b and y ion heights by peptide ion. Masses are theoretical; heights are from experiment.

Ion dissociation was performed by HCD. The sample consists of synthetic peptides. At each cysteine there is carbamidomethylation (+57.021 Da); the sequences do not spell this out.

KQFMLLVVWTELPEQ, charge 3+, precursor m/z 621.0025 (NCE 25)
147.08 955 y1
373.17 323 y3
744.92 999 b12++
761.44 79 b6
857.97 805 b14++

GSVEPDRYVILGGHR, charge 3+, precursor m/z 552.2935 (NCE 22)
145.06 28 b2
175.12 22 y1
213.61 18 y4++
244.13 15 b3
270.16 136 y5++
326.70 136 y6++
369.20 61 y3
373.17 132 b4
426.22 591 y4
452.71 19 b8++
502.25 283 b9++
539.30 448 y5
558.79 309 b10++
593.33 27 y10++
615.33 117 b11++
641.85 999 y11++
643.84 25 b12++
652.39 241 y6
706.38 514 y12++
741.35 23 b7
755.91 121 y13++
904.42 53 b8
1003.48 195 b9
1116.57 184 b10

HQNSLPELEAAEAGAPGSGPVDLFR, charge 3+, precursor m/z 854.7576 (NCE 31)
175.12 58 y1
266.12 35 b2
322.19 26 y2
339.17 11 b6++
373.71 10 y6++
380.17 20 b3
402.22 6 y7++
403.69 41 b7++
435.27 156 y3
460.24 172 b8++
467.20 20 b4
522.78 354 y10++
524.76 360 b9++
550.30 45 y4
558.30 31 y11++
560.28 355 b10++
580.28 345 b5
595.79 157 b11++
622.33 4 y13++
649.37 9 y5
660.31 62 b12++
677.34 16 b6
695.83 23 b13++
724.34 17 b14++
746.42 67 y6
803.44 109 y7
806.38 188 b7
808.39 11 b16++
890.47 88 y8
919.46 106 b8
947.49 122 y9
1044.55 999 y10
1048.51 127 b9
1115.58 54 y11
1119.54 98 b10
1172.61 236 y12
1190.58 59 b11
1243.64 69 y13
1319.62 25 b12
1372.69 30 y14
1390.66 13 b13
1443.72 10 y15
1447.68 16 b14
1518.72 56 b15

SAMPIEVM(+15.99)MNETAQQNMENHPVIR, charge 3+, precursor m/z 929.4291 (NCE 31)
159.08 190 b2
175.12 439 y1
288.20 87 y2
290.12 78 b3
387.17 71 b4
387.27 55 y3
484.32 999 y4
555.28 62 y9++
619.31 59 y10++
621.38 195 y5
735.43 202 y6
769.38 112 y13++
864.47 194 y7
890.92 76 y15++
995.51 163 y8
1029.96 140 y17++
1079.50 117 y18++
1109.55 262 y9
1144.02 105 y19++
1200.56 80 y20++
1237.61 214 y10
1365.67 152 y11
1436.71 143 y12
1537.75 95 y13
1780.84 77 y15

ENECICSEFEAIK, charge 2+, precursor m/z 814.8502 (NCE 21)
147.11 203 y1
244.09 60 b2
260.20 112 y2
331.23 139 y3
373.14 94 b3
460.28 100 y4
533.17 91 b4
607.34 112 y5
628.79 110 y10++
646.25 139 b5
693.31 126 y11++
736.39 78 y6
750.33 43 y12++
823.42 360 y7
983.45 999 y8
1022.36 17 b8
1096.53 247 y9
1256.56 186 y10
1369.50 13 b11
1385.61 80 y11
1482.59 19 b12

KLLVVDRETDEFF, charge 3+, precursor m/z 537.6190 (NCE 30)
166.09 999 y1
242.19 56 b2
313.15 135 y2
355.27 55 b3
454.34 55 b4
477.29 13 b8++
527.82 22 b9++
553.41 14 b5
585.33 295 b10++
649.85 995 b11++
668.43 14 b6
723.39 345 b12++
953.58 7 b8
1169.65 15 b10
1298.70 86 b11

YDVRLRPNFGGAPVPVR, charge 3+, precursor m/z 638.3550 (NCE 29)
175.12 999 y1
279.10 125 b2
284.18 162 y5++
371.24 241 y3
402.23 177 b6++
555.81 69 y11++
567.36 578 y5
581.31 164 b9++
609.82 70 b10++
673.85 189 b12++
690.40 348 y13++
695.42 189 y7
722.38 89 b13++
752.44 329 y8
771.91 904 b14++
869.97 718 b16++
899.51 116 y9
1110.61 110 y11

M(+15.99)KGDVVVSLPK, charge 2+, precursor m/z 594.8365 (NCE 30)
147.11 73 y1
244.17 999 y2
276.14 195 b2
333.16 37 b3
357.25 88 y3
373.20 21 b7++
416.72 12 b8++
444.28 149 y4
448.19 76 b4
521.32 95 y10++
543.35 132 y5
547.25 72 b5
642.42 163 y6
646.32 101 b6
741.49 92 y7
745.39 88 b7
832.42 88 b8
856.51 102 y8
913.54 659 y9
945.51 230 b9
1041.63 61 y10

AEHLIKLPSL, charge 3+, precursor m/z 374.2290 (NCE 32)
110.07 492 imm. H
132.10 928 y1
201.09 61 b2
219.13 161 y2
316.19 232 y3
338.15 999 b3
403.25 122 b7++
429.27 38 y4
451.23 803 b4
460.80 26 y8++
557.37 56 y5
564.31 513 b5
670.45 24 y6
692.41 85 b6
805.49 80 b7

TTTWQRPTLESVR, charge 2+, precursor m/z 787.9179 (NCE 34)
175.12 799 y1
203.10 103 b2
274.19 45 y2
304.15 38 b3
361.22 346 y3
479.28 49 y8++
490.26 27 y4
543.29 44 b9++
543.31 44 y9++
636.35 111 y10++
686.87 35 y11++
737.39 46 y12++
774.39 158 b6
801.45 999 y7
1214.62 286 b10
1301.65 108 b11
1372.73 285 y11
1400.72 52 b12

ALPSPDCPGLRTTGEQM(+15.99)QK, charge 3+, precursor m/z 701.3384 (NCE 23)
185.13 196 b2
275.17 6 y2
282.18 10 b3
369.21 35 b4
681.35 35 y12++
761.36 88 y13++
818.87 31 y14++
867.40 633 y15++
910.92 174 y16++
959.44 999 y17++

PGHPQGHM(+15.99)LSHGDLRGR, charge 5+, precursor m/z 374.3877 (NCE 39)
130.09 39 y3+++
146.57 57 b3++
155.08 89 b2
175.12 354 y1
232.14 137 y2
251.17 999 y4++
292.14 194 b3
337.19 99 y6++
405.72 113 y7++
449.24 157 y8++
501.33 96 y4
505.78 43 y9++
579.30 46 y10++
673.37 45 y6

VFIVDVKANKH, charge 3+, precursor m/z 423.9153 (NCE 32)
156.08 999 y1
247.14 270 b2
284.17 48 y2
299.18 83 y5++
348.71 221 y6++
360.23 42 b3
398.21 101 y3
406.22 166 y7++
455.76 316 y8++
469.25 258 y4
512.30 179 y9++
574.32 16 b5
585.84 86 y10++
597.35 247 y5
696.42 158 y6
811.44 340 y7
910.51 241 y8

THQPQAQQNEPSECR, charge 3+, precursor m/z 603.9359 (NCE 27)
239.11 128 b2
296.65 50 b5++
324.64 326 y5++
332.16 96 b6++
335.15 60 y2
367.17 188 b3
396.19 134 b7++
446.18 18 y7++
460.22 94 b8++
464.19 29 y3
510.21 46 y8++
517.24 120 b9++
551.22 98 y4
581.77 254 b10++
592.28 176 b5
648.28 999 y5
663.32 149 b6
722.32 28 y12++
777.32 146 y6
791.38 176 b7
891.36 209 y7
919.44 82 b8
1019.42 80 y8
1033.48 32 b9
1162.52 76 b10